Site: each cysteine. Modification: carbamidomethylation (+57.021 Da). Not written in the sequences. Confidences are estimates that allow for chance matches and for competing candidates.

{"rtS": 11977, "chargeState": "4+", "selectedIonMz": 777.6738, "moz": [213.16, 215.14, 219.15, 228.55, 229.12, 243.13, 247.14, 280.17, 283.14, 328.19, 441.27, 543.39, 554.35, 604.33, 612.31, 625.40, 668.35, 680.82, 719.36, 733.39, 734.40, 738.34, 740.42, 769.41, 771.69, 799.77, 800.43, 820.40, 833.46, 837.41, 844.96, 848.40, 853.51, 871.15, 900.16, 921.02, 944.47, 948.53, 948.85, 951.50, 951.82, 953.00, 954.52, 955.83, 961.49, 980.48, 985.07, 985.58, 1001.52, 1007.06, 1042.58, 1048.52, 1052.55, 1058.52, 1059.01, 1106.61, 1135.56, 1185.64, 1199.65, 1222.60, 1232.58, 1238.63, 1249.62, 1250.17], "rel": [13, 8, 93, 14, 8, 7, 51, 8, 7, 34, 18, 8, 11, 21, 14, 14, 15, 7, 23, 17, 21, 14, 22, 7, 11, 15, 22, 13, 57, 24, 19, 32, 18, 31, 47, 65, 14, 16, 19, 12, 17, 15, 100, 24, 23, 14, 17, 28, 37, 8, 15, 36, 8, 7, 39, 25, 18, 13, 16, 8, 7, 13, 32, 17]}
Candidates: {"VFYSITGQGADKPPVGVFIIERETGWLK": "90%"}
Calculated monoisotopic mass: 3106.6492 Da
Explained intensity: 45%
Backbone bonds with an ion: 11 of 27
Source protein: Cadherin-1 (Cdh1, P09803)
Taxon: Mus musculus
Peak assignments: 215.14 [int. IT] | 219.15 [a2] | 243.13 [int. IE] | 247.14 [b2] | 604.33 [y5] | 733.39 [y6] | 799.77 [y22 3+] | 833.46 [y23 3+] | 871.15 [y24 3+] | 900.16 [y25 3+] | 921.02 [y16 2+] | 954.52 [y26 3+] | 985.07 [y17 2+] | 1001.52 [y8-NH3] | 1042.58 [y18 2+] | 1106.61 [y20 2+] | 1249.62 [b12-H2O]
Likely also present: VVELLADIVQNSSLEDSQIEK, 3+, precursor 777.08. Ions: 328.19 [b3] | 441.27 [b4] | 554.35 [b5] | 625.40 [b6] | 719.36 [y6] | 740.42 [b7] | 848.40 [y7] | 853.51 [b8] | 961.49 [y8] | 1048.52 [y9]

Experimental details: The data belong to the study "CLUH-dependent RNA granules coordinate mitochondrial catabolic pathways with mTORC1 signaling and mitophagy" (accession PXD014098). Sample from Mus musculus. Recorded for this sample: material: primary hepatocytes; genotype: liver-specific Cluh knockout. Enzymatic digestion was performed using trypsin. MS/MS on Q Exactive, fragmentation by HCD.